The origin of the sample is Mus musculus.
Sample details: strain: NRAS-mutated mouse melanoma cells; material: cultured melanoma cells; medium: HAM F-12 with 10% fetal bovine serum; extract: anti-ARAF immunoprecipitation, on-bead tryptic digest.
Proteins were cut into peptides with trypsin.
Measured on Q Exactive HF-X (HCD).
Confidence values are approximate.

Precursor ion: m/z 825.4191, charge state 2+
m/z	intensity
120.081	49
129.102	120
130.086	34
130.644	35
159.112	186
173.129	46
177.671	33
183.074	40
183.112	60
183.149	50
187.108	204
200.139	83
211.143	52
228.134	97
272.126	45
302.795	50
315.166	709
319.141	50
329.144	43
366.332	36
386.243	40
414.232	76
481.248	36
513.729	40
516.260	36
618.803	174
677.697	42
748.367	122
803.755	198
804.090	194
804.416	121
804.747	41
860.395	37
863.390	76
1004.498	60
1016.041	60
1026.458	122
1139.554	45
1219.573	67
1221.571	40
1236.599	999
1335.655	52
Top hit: SVQVPIYDFTTHSR, probability 99%
Theoretical neutral mass: 1648.8209 Da
Precursor error: +1.7 ppm
Matched intensity: 68%
Cleavages seen: 7 of 13
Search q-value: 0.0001
Protein: Uridine-cytidine kinase-like 1 (Uckl1, Q91YL3)
Location: 177-190
Species: Mus musculus
Observed mass: 1648.824 Da
Order not shown by the fragments: S1-V2, F9-R14
Fragment annotation: 1236.599 y10, 315.166 b3, 187.108 b2, 159.112 a2, 618.803 y10++, 748.367 y6, 1026.458 y8, 228.134 internal VQ, 200.139 internal VQ-CO, 863.390 y7, 414.232 b4, 1219.573 y10-NH3, 211.143 internal PI, 1335.655 y11, 183.149 internal PI-CO, 120.081 imm. F, 1139.554 y9, 513.729 y8++